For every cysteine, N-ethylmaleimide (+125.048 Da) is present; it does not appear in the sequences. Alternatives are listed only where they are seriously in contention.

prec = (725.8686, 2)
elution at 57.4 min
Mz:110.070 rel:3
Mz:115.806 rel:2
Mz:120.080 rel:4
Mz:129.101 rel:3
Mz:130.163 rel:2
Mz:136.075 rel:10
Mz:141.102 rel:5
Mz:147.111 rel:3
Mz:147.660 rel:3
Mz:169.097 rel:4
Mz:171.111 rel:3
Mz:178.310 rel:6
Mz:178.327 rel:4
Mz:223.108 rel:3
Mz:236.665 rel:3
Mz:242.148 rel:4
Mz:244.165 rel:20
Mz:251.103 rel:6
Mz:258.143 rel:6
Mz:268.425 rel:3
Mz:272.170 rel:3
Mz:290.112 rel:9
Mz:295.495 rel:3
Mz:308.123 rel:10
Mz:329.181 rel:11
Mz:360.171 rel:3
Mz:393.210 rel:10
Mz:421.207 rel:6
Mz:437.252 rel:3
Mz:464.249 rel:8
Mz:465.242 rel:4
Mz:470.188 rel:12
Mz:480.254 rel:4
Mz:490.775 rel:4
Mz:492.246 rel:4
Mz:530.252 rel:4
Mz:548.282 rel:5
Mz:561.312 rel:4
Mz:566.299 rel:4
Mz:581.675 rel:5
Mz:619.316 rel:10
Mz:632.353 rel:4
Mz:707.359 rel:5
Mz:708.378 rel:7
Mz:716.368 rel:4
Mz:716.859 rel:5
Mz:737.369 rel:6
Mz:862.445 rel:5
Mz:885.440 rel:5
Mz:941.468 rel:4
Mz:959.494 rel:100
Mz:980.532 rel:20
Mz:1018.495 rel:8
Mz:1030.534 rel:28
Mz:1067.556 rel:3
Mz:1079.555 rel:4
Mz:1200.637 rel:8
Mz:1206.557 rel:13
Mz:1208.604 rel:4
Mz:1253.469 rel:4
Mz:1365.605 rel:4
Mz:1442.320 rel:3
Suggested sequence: YSGLAPTEAFAAPR (0.99)
Modified residues: none | Elemental formula: C66H99N17O20 | Calculated mass: 1449.7252 Da | Bonds covered: 8 of 13 | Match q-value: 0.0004
Peak labels: y(2) = 272.170 | y(5) = 561.312 | y(6) = 632.353 | y(8) = 862.445 | y(9) = 959.494 | y(9)++ = 480.254 | y(10) = 1030.534 | y(12) = 1200.637 | b(2) = 251.103 | b(3) = 308.123 | b(4) = 421.207 | b(5) = 492.246 | y(9)-H2O = 941.468 | b(3)-H2O = 290.112 | a(2) = 223.108 | a(4) = 393.210 | a(5) = 464.249 | prec-H2O++ = 716.859 | internal AP-CO = 141.102 | internal AP = 169.097 | internal GL = 171.111 | internal GLA = 242.148 | internal SGL = 258.143 | internal SGLA = 329.181 | immonium F = 120.080 | immonium Y = 136.075

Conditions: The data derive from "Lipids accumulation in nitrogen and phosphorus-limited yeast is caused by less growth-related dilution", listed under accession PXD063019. The study covers Yarrowia lipolytica and Rhodotorula toruloides. The sample: strain: IFO0880; material: cells; method: label-free data-dependent acquisition, Orbitrap Fusion Lumos. The peptides come from proteins digested with trypsin. Ions fragmented via HCD.